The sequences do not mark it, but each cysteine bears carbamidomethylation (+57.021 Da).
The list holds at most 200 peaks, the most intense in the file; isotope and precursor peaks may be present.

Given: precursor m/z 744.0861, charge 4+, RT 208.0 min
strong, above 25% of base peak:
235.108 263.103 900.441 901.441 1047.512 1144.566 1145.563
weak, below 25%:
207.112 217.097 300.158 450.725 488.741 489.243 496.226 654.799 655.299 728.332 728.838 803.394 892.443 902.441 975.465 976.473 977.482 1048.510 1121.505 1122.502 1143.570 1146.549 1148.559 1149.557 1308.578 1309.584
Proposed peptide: FDTSKLEAGGDYSFFCTFPGHISMMK (90%)
Chemical formula: C134H193N31O40S3; Monoisotopic mass: 2972.3183 Da; Precursor mass error: -1.0 ppm; Share of listed intensity explained: 73%; Organism: Pseudomonas putida; Order not shown by the fragments: F1-D2, T3-A8, G9-D11, Y12-F14, G20-I22, S23-K26
What each peak is: 900.441 = y8, 901.441 = y8 M+1, 235.108 = a2, 1047.512 = y9, 263.103 = b2, 1121.505 = b11, 1148.559 = y10, 450.725 = y8²⁺, 496.226 = y4, 902.441 = y8 M+2, 1308.578 = y11, 1048.510 = y9 M+1, 654.799 = y11²⁺, 728.332 = y12²⁺, 1309.584 = y11 M+1, 1149.557 = y10 M+1, 1122.502 = b11 M+1, 803.394 = y7, 728.838 = y12²⁺ M+1, 655.299 = y11²⁺ M+1, 892.443 = b8

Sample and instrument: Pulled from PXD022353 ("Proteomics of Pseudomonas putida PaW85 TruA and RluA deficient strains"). Organism of origin: Pseudomonas putida KT2440. Recorded for this sample: strain: PaW85 (KT2440 isogenic); material: whole cells; genotype: wild type; medium: M9 glucose + casamino acids; time: mid-log phase. Proteins were subjected to digestion with trypsin. Source instrument: LTQ Orbitrap XL.